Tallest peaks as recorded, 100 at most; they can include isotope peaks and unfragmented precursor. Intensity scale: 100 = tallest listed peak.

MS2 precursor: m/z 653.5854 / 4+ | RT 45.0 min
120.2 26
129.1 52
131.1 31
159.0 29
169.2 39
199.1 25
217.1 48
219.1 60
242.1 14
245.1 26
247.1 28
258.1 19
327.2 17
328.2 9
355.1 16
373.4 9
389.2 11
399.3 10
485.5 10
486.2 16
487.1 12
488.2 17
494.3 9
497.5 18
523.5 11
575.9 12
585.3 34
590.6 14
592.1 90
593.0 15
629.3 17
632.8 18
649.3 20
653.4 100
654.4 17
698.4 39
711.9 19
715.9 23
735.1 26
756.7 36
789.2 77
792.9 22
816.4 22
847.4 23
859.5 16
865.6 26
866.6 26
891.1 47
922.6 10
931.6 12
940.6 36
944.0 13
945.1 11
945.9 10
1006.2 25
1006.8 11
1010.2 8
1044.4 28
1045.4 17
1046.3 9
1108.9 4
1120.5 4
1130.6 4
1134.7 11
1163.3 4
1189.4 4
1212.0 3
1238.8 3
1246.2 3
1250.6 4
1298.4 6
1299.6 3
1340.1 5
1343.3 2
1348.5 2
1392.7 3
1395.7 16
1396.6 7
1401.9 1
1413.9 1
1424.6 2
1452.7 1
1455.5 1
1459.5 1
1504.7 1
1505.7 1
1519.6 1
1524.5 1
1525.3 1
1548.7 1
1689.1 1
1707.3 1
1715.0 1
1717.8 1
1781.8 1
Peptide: VFPSGLMVSGIKPPAHHFSQMSEK, 99%
Formula: C118H183N31O32S2
Error: +1.5 ppm
Matched intensity: 38%
Cleavages seen: 13 of 23
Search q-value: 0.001
Taxon: Mus musculus
Order not shown by the fragments: V1-F2, S4-G5, G10-K12, P14-A15, H17-F18, S19-Q20, M21-K24
What each peak is: 120.2: imm. F | 129.1: y1-18 | 219.1: a2 | 247.1: b2 | 258.1: y2-18 | 355.1: y6^2 | 488.2: b5 | 494.3: y4 | 497.5: y8^2 | 649.3: p-18^4 | 698.4: y12^2 | 756.7: y21^3 | 789.2: y22^3 | 847.4: y15^2 | 891.1: y16^2 | 931.6: y17-18^2 | 940.6: y17^2 | 1006.2: y18^2 | 1130.6: y9 | 1134.7: y21^2 | 1298.4: y11 | 1392.7: b14-18 | 1395.7: y12 | 1396.6: y12 13C

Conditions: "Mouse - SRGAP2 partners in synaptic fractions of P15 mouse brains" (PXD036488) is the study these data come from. Biological source: Mus musculus. The protein sample was treated with trypsin for digestion. Mass spectrometer Orbitrap Fusion, fragmentation HCD. Low-resolution MS/MS; allow 0.5 m/z on fragment masses.